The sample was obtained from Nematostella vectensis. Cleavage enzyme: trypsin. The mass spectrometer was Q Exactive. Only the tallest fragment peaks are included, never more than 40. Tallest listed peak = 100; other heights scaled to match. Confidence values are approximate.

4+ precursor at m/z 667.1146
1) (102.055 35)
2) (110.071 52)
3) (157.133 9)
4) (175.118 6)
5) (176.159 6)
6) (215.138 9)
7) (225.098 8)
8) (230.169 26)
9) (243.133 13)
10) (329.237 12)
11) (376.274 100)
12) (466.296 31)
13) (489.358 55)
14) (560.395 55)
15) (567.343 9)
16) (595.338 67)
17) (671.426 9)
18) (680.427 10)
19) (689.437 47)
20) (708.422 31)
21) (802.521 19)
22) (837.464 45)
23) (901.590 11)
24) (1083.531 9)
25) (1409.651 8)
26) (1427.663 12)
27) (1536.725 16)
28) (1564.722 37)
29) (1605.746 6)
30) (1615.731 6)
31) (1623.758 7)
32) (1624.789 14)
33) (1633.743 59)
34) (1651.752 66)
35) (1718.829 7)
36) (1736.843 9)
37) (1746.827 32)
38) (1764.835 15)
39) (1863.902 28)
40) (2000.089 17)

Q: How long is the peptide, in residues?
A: 19 residues in total.

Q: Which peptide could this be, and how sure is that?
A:
  (+229.16)-VHELEMDQSEHSIVIEALK(+229.16): firm, 99%

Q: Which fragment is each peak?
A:
102.055	E immonium
110.071	H immonium
215.138	EL-CO internal
225.098	HS internal
230.169	whole tag
243.133	EL internal
329.237	b1
376.274	y1
466.296	b2
489.358	y2
560.395	y3
567.343	a3
595.338	b3
671.426	y4-H2O
680.427	a4
689.437	y4
708.422	b4
802.521	y5
837.464	b5
901.590	y6
1083.531	b7
1409.651	b10-H2O
1427.663	b10
1536.725	a11
1564.722	b11
1623.758	a12
1633.743	b12-H2O
1651.752	b12
1736.843	a13
1746.827	b13-H2O
1764.835	b13
1863.902	b14

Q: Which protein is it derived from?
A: Prefoldin subunit 2 (NEMVEDRAFT_v1g148111, A7T6Q6), residues 39 to 57.